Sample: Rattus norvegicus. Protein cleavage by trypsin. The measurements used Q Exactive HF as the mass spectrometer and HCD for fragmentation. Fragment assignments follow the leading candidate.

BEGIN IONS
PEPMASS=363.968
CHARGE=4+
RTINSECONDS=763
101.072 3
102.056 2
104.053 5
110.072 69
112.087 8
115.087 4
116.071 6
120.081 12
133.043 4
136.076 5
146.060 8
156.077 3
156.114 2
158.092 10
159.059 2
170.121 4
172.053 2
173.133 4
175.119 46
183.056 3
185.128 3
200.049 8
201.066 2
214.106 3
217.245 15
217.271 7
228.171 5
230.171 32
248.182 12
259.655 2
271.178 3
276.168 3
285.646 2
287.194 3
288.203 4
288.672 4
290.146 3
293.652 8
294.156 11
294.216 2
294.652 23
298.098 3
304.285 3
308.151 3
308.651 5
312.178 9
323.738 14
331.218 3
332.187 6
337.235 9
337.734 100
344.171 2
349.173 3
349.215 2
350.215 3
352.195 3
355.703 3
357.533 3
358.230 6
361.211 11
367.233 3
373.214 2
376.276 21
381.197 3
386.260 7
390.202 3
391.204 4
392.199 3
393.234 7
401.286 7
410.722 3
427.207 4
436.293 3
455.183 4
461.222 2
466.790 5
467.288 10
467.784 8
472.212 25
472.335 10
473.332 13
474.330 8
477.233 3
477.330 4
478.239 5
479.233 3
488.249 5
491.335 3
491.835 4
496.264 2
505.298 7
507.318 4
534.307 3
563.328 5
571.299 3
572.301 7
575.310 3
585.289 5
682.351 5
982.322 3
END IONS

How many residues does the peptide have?
8 residues.

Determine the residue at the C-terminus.
Arginine, R.

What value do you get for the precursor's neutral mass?
Subtract 1.00728 from the m/z and multiply the result by 4: 1451.843 Da.

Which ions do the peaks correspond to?
y1 +R 175.119
y2 +H 312.178
y3 +C[Carbamidomethyl] 472.212
y4 +L 585.289
y5 +P 682.351
y6^2 +P 390.202
b2^2 +[TMT6plex]-SK[TMT6plex] 337.734
b3^2 +P 386.260
b5^2 +PL 491.335
y1-NH3 158.092
y3-NH3 455.183
imm(H) 110.072
imm(R-NH3) 112.087
imm(C(cam)) 133.043
intact tag 230.171

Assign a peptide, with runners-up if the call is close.
[TMT6plex]-SK[TMT6plex]PPLC[Carbamidomethyl]HR - 99%

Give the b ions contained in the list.
b2, b3 and b5.

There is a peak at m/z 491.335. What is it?
m/z 491.335 is identified as b5^2, representing the first 5 residues (SKPPL), charge 2+.